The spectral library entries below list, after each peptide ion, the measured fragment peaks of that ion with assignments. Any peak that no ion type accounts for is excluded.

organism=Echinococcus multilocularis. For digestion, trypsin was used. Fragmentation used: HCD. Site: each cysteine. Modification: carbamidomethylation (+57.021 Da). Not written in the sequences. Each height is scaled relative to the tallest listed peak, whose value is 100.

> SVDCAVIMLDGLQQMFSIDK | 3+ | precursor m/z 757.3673
159.113 100 a_2
171.113 12 internal AV
173.128 17 internal SI-CO
185.165 15 internal VI-CO
187.108 40 b_2
201.124 20 internal SI
213.160 12 internal VI
217.137 51 internal IM-CO
229.118 14 internal LD
232.075 21 internal CA
235.107 12 internal FS
242.149 16 internal LQ
244.129 13 y_2-H2O
245.133 30 internal IM
257.123 19 internal QQ
262.139 90 y_2
276.064 23 internal DC
286.139 30 internal LDG
302.134 13 b_3
331.144 40 internal CAV
347.101 50 internal DCA
360.156 18 internal MLD
375.223 27 y_3
417.181 11 internal MLDG
446.167 52 internal VDCA
462.255 82 y_4
489.738 13 y_8-H2O++
515.191 48 b_5-H2O
533.201 25 b_5
609.325 66 y_5
614.257 43 b_6-H2O
632.268 34 b_6
727.344 22 b_7-H2O
740.363 54 y_6
745.352 21 b_7
850.411 18 y_7-H2O
851.400 29 y_7-NH3
868.420 40 y_7
876.396 11 b_8
978.468 13 y_8-H2O
979.451 39 y_8-NH3
996.481 39 y_8
1166.587 22 y_10
1281.604 26 y_11
Conf.: 99%

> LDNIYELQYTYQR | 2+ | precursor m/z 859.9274
136.076 26 imm(Y)
175.119 39 y_1
200.139 35 internal NI-CO
201.124 21 a_2
228.134 19 internal NI
229.118 34 b_2
230.078 17 internal DN
242.150 9 internal LQ
293.112 11 internal YE
315.166 9 a_3
343.161 90 b_3
428.248 21 a_4
456.245 8 b_4
466.241 15 y_3
567.290 28 y_4
730.353 36 y_5
841.391 13 y_6-NH3
971.494 53 y_7
1082.517 7 y_8-H2O
1100.536 61 y_8
1263.600 100 y_9
Conf.: 99%

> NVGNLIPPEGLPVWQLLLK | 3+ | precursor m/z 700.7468
147.113 45 y_1
159.092 39 imm(W)
169.133 84 internal PV-CO
172.072 24 internal GN
186.124 68 a_2
195.113 35 internal PP
197.128 39 internal PV
199.180 14 internal LI-CO
214.119 31 b_2
227.103 13 internal PE
227.175 11 internal LI
228.135 15 internal NL
242.149 11 internal QL
260.196 31 y_2
271.140 14 b_3
284.124 30 internal PEG
285.156 29 internal GNL
315.145 28 internal WQ
324.155 36 internal PPE
373.281 15 y_3
381.176 75 internal PPEG
383.209 16 internal PVW
385.182 18 b_4
397.208 13 internal PEGL
428.228 26 internal WQL
470.271 12 a_5
481.239 37 b_5-NH3
486.365 20 y_4
494.261 76 internal PPEGL
498.267 53 b_5
498.816 28 y_8++
511.266 36 internal PVWQ
541.315 11 internal WQLL
594.324 35 b_6-NH3
611.350 32 b_6
614.423 12 y_5
624.351 42 internal PVWQL
737.435 32 internal PVWQLL
745.443 46 y_13++
800.504 79 y_6
899.575 22 y_7
991.521 22 b_10
996.623 100 y_8
Conf.: 99%

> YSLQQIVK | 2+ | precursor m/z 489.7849
72.082 5 imm(V)
84.045 3 imm(Q-NH3)
84.081 5 imm(K-NH3)
86.097 22 imm(L/I)
101.071 5 imm(Q)
129.102 7 y_1-H2O
130.086 7 y_1-NH3
136.076 100 imm(Y)
147.113 11 y_1
173.128 4 internal SL-CO
201.124 3 internal SL
214.156 3 internal LQ-CO
223.107 21 a_2
233.092 3 b_2-H2O
242.150 7 internal LQ
246.181 5 y_2
251.102 8 b_2
257.124 7 internal QQ
329.183 3 internal SLQ
341.220 1 internal QIV
346.173 1 b_3-H2O
359.264 3 y_3
370.208 9 internal LQQ
457.238 4 internal SLQQ
470.297 4 y_4-NH3
483.294 2 internal LQQI
487.323 4 y_4
598.354 4 y_5-NH3
615.382 6 y_5
728.467 9 y_6
798.477 1 y_7-NH3
815.499 11 y_7
Conf.: 99%